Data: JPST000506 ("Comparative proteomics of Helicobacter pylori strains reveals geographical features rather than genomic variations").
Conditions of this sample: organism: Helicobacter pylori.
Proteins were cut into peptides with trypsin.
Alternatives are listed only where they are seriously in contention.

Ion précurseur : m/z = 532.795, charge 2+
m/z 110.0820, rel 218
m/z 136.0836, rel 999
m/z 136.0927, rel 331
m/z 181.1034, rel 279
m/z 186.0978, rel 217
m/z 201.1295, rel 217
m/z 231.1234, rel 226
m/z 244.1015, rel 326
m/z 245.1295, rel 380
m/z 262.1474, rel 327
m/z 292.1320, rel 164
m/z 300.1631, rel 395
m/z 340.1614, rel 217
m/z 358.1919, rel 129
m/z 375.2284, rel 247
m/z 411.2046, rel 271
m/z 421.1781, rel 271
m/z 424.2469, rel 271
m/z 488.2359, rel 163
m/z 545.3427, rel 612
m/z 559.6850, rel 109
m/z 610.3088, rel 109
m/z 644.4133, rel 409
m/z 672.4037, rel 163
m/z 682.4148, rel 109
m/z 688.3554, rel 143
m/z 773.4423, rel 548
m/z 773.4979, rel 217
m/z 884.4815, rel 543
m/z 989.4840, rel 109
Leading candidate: YQEVAVISR (moderate, 80%) / YQEVAIVSR (very low, 20%)
Precursor neutral mass: 1063.575 Da
Fragment matches for the first candidate: 262.1474 y2+ | 375.2284 y3+ | 545.3427 y5+ | 644.4133 y6+ | 773.4423 y7+ | 292.1320 b2+ | 421.1781 b3+ | 884.4815 y8-NH3+